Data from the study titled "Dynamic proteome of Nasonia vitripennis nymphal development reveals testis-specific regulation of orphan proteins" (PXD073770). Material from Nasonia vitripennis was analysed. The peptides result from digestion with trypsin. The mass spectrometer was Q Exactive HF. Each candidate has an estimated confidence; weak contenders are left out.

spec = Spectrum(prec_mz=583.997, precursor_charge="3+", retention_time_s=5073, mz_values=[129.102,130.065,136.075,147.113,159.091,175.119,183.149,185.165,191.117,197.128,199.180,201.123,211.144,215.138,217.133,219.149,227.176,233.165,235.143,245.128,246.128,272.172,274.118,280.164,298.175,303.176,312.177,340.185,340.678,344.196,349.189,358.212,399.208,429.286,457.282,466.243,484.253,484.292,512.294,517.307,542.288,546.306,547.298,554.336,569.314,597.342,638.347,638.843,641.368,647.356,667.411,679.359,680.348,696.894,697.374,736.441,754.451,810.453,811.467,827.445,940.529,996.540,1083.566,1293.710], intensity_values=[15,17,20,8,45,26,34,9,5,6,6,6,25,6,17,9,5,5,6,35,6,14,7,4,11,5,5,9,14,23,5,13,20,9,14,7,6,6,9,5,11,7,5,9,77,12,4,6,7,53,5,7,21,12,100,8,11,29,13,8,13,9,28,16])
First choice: LPFVPISWIQGLSHR (98%)
Monoisotopic mass: 1748.9726 Da
Bond coverage: 14 of 14
Organism: Nasonia vitripennis
Ion assignments:
159.091 → immonium W
175.119 → y1
183.149 → a2
197.128 → int(VP)
201.123 → int(IS)
211.144 → b2
217.133 → int(PF-28)
245.128 → int(PF)
274.118 → int(SW)
280.164 → int(PIS-18)
298.175 → int(PIS)
312.177 → y2
340.185 → y6-18^2
340.678 → y6-17^2
344.196 → int(PFV)
349.189 → y6^2
358.212 → b3
399.208 → y3
429.286 → a4
457.282 → b4
484.253 → int(PISW)
512.294 → y4
542.288 → y9^2
546.306 → y14^3
554.336 → b5
569.314 → y5
597.342 → int(PISWI)
638.347 → y11-18^2
638.843 → y11-17^2
641.368 → int(PFVPIS)
647.356 → y11^2
667.411 → b6
679.359 → y6-18
680.348 → y6-17
696.894 → y12^2
697.374 → y6
736.441 → b7-18
754.451 → b7
810.453 → y7
940.529 → b8
996.540 → y8
1083.566 → y9
1293.710 → y11